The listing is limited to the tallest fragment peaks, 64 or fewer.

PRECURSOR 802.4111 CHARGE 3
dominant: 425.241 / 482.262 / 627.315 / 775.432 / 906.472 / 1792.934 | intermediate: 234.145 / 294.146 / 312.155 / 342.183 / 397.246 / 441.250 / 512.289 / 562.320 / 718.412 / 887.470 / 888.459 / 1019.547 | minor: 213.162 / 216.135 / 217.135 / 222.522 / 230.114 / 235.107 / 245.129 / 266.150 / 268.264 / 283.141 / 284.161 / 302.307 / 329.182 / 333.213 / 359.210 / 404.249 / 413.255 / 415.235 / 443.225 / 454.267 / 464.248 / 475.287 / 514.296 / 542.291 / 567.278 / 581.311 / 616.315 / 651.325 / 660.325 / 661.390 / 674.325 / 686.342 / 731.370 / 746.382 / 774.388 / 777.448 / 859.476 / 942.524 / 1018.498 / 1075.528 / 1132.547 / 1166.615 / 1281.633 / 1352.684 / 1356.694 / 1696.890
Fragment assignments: internal VL = 213.162; y2-H2O = 216.135; internal PF-CO = 217.135; internal SAA = 230.114; y2 = 234.145; internal PF = 245.129; a3 = 284.161; b3-H2O = 294.146; b3 = 312.155; internal VSAA = 329.182; y3 = 333.213; internal PPF = 342.183; a4 = 397.246; y4 = 404.249; internal PFVA = 415.235; b4 = 425.241; internal PPFV = 441.250; a5 = 454.267; b5-H2O = 464.248; y5 = 475.287; b5 = 482.262; internal PPFVA = 512.289; y6 = 562.320; internal PPFVAD = 627.315; y7 = 661.390; y8 = 718.412; y9 = 775.432; y10-H2O = 888.459; y10 = 906.472; y11 = 1019.547; y12 = 1166.615; y14 = 1352.684; y18 = 1792.934
Call: (-17.03)-QTVLGMPPFVADFLMGGVSAAVSK - secure
Formula: C110H173N25O31S2; Theoretical neutral mass: 2404.2171 Da; Share of listed intensity explained: 85%; Cleavages seen: 16 of 23; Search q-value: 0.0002; Taxon: Verticillium dahliae; Residues whose order the peaks leave open: Q1-V3, P7-V10, A11-D12, S23-K24

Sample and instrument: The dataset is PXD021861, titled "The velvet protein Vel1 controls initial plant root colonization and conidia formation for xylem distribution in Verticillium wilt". Sample organism: Verticillium dahliae JR2. Digestion enzyme: trypsin. Data acquired on Q Exactive HF. Charge deconvolution was applied to those fragments whose charge was readable.